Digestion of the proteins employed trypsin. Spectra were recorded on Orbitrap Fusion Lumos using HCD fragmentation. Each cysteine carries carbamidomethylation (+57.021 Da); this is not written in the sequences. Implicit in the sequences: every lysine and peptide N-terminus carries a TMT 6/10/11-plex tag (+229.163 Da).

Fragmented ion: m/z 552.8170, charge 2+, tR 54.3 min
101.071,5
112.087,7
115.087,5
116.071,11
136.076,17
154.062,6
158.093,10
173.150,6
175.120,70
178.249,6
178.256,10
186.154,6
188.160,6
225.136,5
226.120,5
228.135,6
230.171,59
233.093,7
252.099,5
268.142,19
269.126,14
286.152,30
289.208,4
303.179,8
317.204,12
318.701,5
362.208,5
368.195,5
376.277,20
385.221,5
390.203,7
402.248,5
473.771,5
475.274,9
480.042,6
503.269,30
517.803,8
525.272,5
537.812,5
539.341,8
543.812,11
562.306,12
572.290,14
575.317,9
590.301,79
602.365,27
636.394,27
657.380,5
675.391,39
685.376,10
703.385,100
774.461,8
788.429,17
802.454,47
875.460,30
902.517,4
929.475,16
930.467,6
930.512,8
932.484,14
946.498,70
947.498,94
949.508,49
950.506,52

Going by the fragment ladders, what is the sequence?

Precursor (2+) at m/z 552.8170: neutral mass 1103.619 Da.

y series from the C-terminal end, starting value H2O + H+ (19.018):
y1 175.120: +156.102 = R
y2 303.179: +128.059 = Q
y3 402.248: +99.069 = V
y5 602.365: +200.117 = a gap that fits L/I + S, or T + V (order open)
y? 788.429: +186.064 = a gap that fits W, or A + D, or E + G (order open)
MH+ exceeds the last y ion by 316.20, corresponding to S with the terminal +229.16

b series | from N-terminus | start H+ (1.007):
b1 317.204: +316.197 = S with the terminal +229.16
b? 503.269: +186.065 = a gap that fits W, or A + D, or E + G (order open)
b? 590.301: +87.032 = S
b? 703.385: +113.084 = L/I
b? 802.454: +99.069 = V
b? 930.512: +128.058 = Q
Step from the final b ion to the whole peptide (MH+ - H2O): 156.10 = R

From these steps alone: S[gap 186.065]SLVQR. L = Leu or Ile.

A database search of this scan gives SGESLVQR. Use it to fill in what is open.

GE weighs 186.064, for the gap of 186.065.
Its calculated mass is 1103.614 Da, and the precursor gives 1103.619.

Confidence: confident
Assignments: imm(Q) 101.071 | imm(R-NH3) 112.087 | y1-NH3 158.093 | y1 175.120 | int VQ 228.135 | tag ion 230.171 | y2-NH3 286.152 | a1 289.208 | y2 303.179 | b1 317.204 | y3-NH3 385.221 | y3 402.248 | a3 475.274 | b3 503.269 | prec-H2O(2+) 543.812 | a4 562.306 | b4-H2O 572.290 | b4 590.301 | y5 602.365 | a5 675.391 | b5-H2O 685.376 | b5 703.385 | a6 774.461 | y7 788.429 | b6 802.454 | a7 902.517 | b7 930.512